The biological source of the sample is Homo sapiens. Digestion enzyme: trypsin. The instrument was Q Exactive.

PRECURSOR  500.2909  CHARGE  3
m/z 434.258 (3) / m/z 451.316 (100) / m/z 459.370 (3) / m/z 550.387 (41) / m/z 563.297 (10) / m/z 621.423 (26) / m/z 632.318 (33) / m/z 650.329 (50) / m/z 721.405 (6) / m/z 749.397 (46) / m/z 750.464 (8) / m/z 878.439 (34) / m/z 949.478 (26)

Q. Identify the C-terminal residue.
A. Lysine (K)

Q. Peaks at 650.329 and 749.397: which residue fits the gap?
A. A difference of 99.068 is observed; it matches valine (V), residue mass 99.068.

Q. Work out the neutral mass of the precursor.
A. Multiplying (m/z − 1.00728) by 3 gives a neutral mass of 1497.851 Da.

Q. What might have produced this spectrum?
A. (tmtpro)-EESVEAVK(tmtpro) (confident)

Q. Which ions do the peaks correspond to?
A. {"b1": 434.258, "y1": 451.316, "y2": 550.387, "b2": 563.297, "y3": 621.423, "b3-H2O": 632.318, "b3": 650.329, "a4": 721.405, "b4": 749.397, "y4": 750.464, "b5": 878.439, "b6": 949.478}

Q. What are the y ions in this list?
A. y1, y2, y3 and y4.

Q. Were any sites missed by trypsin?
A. The peptide contains none.

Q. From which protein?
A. Nestin (NES, P48681), residues 812 to 819.

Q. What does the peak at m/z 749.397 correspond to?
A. The ion observed at m/z 749.397 is b4. It represents the first 4 residues (EESV), charge 1+.